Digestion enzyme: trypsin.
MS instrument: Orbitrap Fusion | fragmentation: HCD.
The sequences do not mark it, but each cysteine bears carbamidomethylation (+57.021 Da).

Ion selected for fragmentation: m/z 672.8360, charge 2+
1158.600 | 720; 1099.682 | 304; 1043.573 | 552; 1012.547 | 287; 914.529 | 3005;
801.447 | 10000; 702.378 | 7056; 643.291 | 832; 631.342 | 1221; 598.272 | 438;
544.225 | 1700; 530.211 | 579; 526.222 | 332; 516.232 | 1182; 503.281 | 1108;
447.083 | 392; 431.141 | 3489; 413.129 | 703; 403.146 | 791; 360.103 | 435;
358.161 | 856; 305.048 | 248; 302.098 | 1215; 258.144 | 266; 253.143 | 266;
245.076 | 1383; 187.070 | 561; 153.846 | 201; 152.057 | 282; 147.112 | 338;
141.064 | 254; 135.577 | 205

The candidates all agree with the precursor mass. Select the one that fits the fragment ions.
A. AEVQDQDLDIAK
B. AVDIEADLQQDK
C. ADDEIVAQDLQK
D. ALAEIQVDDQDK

C (ADDEIVAQDLQK). Matched b and y fragment ions: 1 for A, 2 for B, 13 for C and 1 for D.

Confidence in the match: 0.99
Annotation:
147.112  y1 +K
503.281  y4 +DLQ
631.342  y5 +Q
702.378  y6 +A
801.447  y7 +V
914.529  y8 +I
1043.573  y9 +E
1158.600  y10 +D
187.070  b2 +AD
302.098  b3 +D
431.141  b4 +E
544.225  b5 +I
643.291  b6 +V
258.144  y2-NH3
413.129  b4-H2O
403.146  a4
516.232  a5
245.076  internal-DE
358.161  internal-DEI
360.103  internal-DDE